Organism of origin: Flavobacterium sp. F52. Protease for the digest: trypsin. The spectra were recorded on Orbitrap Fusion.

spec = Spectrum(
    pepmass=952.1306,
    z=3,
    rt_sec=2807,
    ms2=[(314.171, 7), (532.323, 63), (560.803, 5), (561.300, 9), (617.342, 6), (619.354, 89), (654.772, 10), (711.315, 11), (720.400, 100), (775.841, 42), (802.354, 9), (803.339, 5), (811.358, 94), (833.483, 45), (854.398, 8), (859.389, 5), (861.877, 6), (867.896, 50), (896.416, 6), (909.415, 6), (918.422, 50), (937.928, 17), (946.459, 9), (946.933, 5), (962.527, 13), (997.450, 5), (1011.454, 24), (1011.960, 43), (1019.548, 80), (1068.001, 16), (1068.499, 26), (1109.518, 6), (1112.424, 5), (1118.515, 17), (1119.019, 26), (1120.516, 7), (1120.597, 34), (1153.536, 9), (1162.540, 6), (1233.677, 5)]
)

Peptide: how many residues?
Residues: 25.

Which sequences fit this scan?
DWDDLHDNTPVIEAITGEITSPLFR (confidence 99%)

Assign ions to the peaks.
720.400 = y6; 811.358 = b14(2+); 619.354 = y5; 1019.548 = y9; 532.323 = y4; 918.422 = b16(2+); 867.896 = b15(2+); 833.483 = y7; 1011.960 = b18(2+) M+1; 775.841 = b13(2+); 1120.597 = y10; 1119.019 = b20(2+) M+1; 1068.499 = b19(2+) M+1; 1011.454 = b18(2+); 937.928 = b17-H2O(2+); 1118.515 = b20(2+); 1068.001 = b19(2+); 962.527 = y8; 711.315 = b12(2+); 654.772 = b11(2+); 946.459 = p-NH3(3+); 802.354 = b14-H2O(2+); 314.171 = int(IEA); 909.415 = b16-H2O(2+); 1109.518 = b20-H2O(2+); 617.342 = y11(2+); 859.389 = b15-NH3(2+); 560.803 = y10(2+); 1233.677 = y11; 1112.424 = b9; 946.933 = b17(2+)

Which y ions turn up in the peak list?
y4, y5, y6, y7, y8, y9, y10 and y11.